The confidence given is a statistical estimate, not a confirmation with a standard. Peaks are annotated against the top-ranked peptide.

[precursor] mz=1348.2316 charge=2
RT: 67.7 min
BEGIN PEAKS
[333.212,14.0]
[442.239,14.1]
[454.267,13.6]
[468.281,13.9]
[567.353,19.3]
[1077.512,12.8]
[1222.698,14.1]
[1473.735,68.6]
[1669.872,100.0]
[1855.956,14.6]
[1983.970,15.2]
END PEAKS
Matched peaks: y3 +SVK at 333.21; y10 at 1077.51; y14 at 1473.74; y16 +PV at 1669.87; b13 at 1222.70; b5-H2O at 468.28; b6-H2O at 567.35; internal PVVTG at 454.27
Assignment: AIITSVQGAGKPVPVVTGQDSEVESVK (tentative, 60%); else something else (tentative, 40%)
Measured neutral mass: 2694.449 Da

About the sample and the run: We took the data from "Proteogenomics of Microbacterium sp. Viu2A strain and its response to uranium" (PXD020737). Sample: Microbacterium sp. Conditions of this sample: strain: Viu2A. Protease: trypsin. The instrument used was Q Exactive HF.